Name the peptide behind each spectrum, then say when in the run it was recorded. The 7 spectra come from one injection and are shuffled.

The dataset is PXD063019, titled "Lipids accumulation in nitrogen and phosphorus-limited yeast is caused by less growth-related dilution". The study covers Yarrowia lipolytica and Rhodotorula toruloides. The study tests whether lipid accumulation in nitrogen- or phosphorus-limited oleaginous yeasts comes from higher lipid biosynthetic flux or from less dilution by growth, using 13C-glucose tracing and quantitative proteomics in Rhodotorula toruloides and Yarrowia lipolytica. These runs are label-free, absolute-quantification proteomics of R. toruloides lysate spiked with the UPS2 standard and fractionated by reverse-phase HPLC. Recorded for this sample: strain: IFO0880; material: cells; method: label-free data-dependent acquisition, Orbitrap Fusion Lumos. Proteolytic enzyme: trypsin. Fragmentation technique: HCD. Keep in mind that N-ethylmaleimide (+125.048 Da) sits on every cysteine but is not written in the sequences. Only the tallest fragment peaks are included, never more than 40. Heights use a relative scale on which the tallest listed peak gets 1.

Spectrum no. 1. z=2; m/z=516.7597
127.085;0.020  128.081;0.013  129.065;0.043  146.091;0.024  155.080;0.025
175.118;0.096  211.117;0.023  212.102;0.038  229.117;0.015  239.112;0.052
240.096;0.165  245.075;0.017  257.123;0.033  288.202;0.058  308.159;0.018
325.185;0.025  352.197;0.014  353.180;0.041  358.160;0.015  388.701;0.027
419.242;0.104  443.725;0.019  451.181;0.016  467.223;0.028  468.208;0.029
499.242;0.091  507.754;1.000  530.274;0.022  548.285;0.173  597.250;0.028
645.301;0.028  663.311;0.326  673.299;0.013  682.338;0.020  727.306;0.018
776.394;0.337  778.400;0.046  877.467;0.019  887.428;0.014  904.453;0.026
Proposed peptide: QQLDEMIR
Confidence: almost certain, 99%
Peak assignments: 175.118 -> y1, 229.117 -> int(LD), 239.112 -> b2-18, 240.096 -> b2-17, 245.075 -> int(DE), 257.123 -> b2, 288.202 -> y2, 352.197 -> b3-18, 353.180 -> b3-17, 358.160 -> int(LDE), 388.701 -> y6(2+), 419.242 -> y3, 443.725 -> y7-18(2+), 467.223 -> b4-18, 468.208 -> b4-17, 507.754 -> precursor-18(2+), 530.274 -> y4-18, 548.285 -> y4, 597.250 -> b5-17, 645.301 -> y5-18, 663.311 -> y5, 727.306 -> b6-18, 776.394 -> y6, 887.428 -> y7-17, 904.453 -> y7
Eluted at 42.5 min

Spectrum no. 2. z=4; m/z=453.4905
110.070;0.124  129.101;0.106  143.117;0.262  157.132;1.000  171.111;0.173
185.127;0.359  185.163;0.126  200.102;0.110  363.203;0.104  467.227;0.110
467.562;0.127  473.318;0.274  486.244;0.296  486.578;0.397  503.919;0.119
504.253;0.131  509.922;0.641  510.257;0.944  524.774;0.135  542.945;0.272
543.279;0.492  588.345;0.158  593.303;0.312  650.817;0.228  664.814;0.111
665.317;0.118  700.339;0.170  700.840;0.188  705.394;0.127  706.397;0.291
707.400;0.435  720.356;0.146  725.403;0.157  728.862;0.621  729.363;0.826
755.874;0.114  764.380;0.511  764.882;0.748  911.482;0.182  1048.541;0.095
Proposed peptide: ALVAGVDHHWHDGIRK
Confidence: almost certain, 99%
Peak assignments: 110.070 -> imm(H), 129.101 -> y1-18, 143.117 -> int(VA-28), 157.132 -> a2, 171.111 -> int(VA), 185.127 -> b2, 363.203 -> y6(2+), 473.318 -> y4, 486.244 -> y12(3+), 486.578 -> y12(3+) isotope, 509.922 -> y13(3+), 510.257 -> y13(3+) isotope, 524.774 -> y8(2+), 542.945 -> y14(3+), 543.279 -> y14(3+) isotope, 588.345 -> y5, 593.303 -> y9(2+), 650.817 -> y10(2+), 725.403 -> y6, 728.862 -> y12(2+), 729.363 -> y12(2+) isotope, 764.380 -> y13(2+), 764.882 -> y13(2+) isotope, 911.482 -> y7, 1048.541 -> y8
Eluted at 31.9 min

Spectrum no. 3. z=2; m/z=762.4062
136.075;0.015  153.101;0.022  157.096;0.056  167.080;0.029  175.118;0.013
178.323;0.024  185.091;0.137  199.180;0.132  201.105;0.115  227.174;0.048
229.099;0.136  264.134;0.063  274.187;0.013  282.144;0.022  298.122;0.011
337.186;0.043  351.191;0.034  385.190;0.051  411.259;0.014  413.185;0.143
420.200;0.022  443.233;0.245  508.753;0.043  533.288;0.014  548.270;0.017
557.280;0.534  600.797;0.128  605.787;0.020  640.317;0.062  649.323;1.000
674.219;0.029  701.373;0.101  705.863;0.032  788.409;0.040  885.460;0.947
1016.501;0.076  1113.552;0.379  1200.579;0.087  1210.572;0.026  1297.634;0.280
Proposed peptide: LIPSPMPSPALGGMR
Confidence: almost certain, 99%
Peak assignments: 157.096 -> int(PS-28), 167.080 -> int(PS-18), 175.118 -> y1, 185.091 -> int(PS), 199.180 -> a2, 201.105 -> int(PM-28), 227.174 -> b2, 229.099 -> int(PM), 264.134 -> int(PSP-18), 282.144 -> int(PSP), 351.191 -> y7(2+), 411.259 -> b4, 413.185 -> int(PSPM), 420.200 -> y4, 443.233 -> y9(2+), 508.753 -> y10(2+), 533.288 -> y5, 548.270 -> y11-18(2+), 557.280 -> y11(2+), 600.797 -> y12(2+), 640.317 -> y13-18(2+), 649.323 -> y13(2+), 701.373 -> y7, 705.863 -> y14(2+), 788.409 -> y8, 885.460 -> y9, 1016.501 -> y10, 1113.552 -> y11, 1200.579 -> y12, 1297.634 -> y13
Eluted at 68.4 min

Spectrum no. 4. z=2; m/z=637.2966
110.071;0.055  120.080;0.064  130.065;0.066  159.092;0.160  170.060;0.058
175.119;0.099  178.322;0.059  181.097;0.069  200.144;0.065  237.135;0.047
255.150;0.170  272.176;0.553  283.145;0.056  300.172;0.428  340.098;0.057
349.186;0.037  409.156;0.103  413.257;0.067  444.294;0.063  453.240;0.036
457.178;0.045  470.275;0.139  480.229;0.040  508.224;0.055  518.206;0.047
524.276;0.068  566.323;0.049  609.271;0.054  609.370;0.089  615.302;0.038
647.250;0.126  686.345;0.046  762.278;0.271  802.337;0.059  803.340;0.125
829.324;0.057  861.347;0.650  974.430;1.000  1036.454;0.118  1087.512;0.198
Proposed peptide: WLIVDECDR
Confidence: almost certain, 99%
Peak assignments: 159.092 -> imm(W), 175.119 -> y1, 272.176 -> a2, 300.172 -> b2, 413.257 -> b3, 518.206 -> y3, 647.250 -> y4, 762.278 -> y5, 861.347 -> y6, 974.430 -> y7, 1087.512 -> y8
Eluted at 72.1 min

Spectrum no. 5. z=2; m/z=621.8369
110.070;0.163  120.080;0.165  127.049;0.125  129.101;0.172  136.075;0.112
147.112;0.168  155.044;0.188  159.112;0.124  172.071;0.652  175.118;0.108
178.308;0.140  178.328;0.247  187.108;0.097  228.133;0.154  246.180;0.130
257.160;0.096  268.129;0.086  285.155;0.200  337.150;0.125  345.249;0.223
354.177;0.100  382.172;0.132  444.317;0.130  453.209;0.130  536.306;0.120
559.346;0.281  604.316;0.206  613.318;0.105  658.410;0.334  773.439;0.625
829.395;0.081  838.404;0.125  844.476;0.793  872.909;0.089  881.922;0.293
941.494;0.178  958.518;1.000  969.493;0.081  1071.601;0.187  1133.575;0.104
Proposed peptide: GNLNADVDVVVK
Confidence: almost certain, 99%
Peak assignments: 129.101 -> y1-18, 147.112 -> y1, 155.044 -> b2-17, 172.071 -> b2, 228.133 -> int(NL), 246.180 -> y2, 257.160 -> a3, 268.129 -> b3-17, 285.155 -> b3, 345.249 -> y3, 382.172 -> b4-17, 444.317 -> y4, 453.209 -> b5-17, 536.306 -> y10(2+), 559.346 -> y5, 613.318 -> precursor-17(2+), 658.410 -> y6, 773.439 -> y7, 844.476 -> y8, 941.494 -> y9-17, 958.518 -> y9, 1071.601 -> y10
Eluted at 52.9 min

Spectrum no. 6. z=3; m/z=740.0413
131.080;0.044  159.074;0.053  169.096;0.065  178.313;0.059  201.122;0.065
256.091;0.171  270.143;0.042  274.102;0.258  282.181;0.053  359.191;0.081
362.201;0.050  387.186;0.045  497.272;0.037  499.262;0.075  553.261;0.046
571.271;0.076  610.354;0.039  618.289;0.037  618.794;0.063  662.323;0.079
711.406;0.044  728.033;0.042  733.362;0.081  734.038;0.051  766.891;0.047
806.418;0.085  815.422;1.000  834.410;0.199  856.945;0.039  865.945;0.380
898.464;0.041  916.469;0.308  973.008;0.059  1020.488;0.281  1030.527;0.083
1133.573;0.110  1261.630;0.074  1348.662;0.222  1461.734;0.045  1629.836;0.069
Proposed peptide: ASDLTTPALSQLWTAYHQSK
Confidence: almost certain, 99%
Peak assignments: 131.080 -> a2, 159.074 -> b2, 169.096 -> int(PA), 201.122 -> int(LS), 256.091 -> b3-18, 270.143 -> int(TPA), 274.102 -> b3, 282.181 -> int(PAL), 359.191 -> a4, 362.201 -> y3, 387.186 -> b4, 497.272 -> int(PALSQ), 499.262 -> y4, 571.271 -> b6-18, 610.354 -> int(PALSQL), 662.323 -> y5, 733.362 -> y6, 734.038 -> precursor-18(3+), 766.891 -> y13(2+), 806.418 -> y14-18(2+), 815.422 -> y14(2+), 834.410 -> y7, 856.945 -> y15-18(2+), 865.945 -> y15(2+), 916.469 -> y16(2+), 973.008 -> y17(2+), 1020.488 -> y8, 1030.527 -> y18(2+), 1133.573 -> y9, 1261.630 -> y10, 1348.662 -> y11, 1461.734 -> y12, 1629.836 -> y14
Eluted at 74.8 min

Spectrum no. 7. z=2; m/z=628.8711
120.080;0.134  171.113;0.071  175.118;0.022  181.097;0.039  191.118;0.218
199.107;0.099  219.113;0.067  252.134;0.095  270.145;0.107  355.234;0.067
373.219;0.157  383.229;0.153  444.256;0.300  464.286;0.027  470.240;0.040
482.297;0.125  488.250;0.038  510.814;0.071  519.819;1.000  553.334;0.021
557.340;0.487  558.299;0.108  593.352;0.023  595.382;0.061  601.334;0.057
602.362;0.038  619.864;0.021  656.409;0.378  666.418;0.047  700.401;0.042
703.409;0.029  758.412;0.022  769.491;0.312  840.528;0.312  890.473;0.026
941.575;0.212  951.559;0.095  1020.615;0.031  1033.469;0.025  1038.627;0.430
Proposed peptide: AFPTALVLAPTR
Confidence: almost certain, 99%
Peak assignments: 120.080 -> imm(F), 171.113 -> int(PT-28), 175.118 -> y1, 181.097 -> int(PT-18), 191.118 -> a2, 199.107 -> int(PT), 219.113 -> b2, 252.134 -> int(PTA-18), 270.145 -> int(PTA), 373.219 -> y3, 383.229 -> int(PTAL), 444.256 -> y4, 470.240 -> b5-18, 482.297 -> int(PTALV), 488.250 -> b5, 510.814 -> y10-18(2+), 519.819 -> y10(2+), 557.340 -> y5, 593.352 -> y11(2+), 595.382 -> int(PTALVL), 601.334 -> b6, 619.864 -> precursor-18(2+), 656.409 -> y6, 700.401 -> b7, 769.491 -> y7, 840.528 -> y8, 941.575 -> y9, 1020.615 -> y10-18, 1038.627 -> y10
Eluted at 73.0 min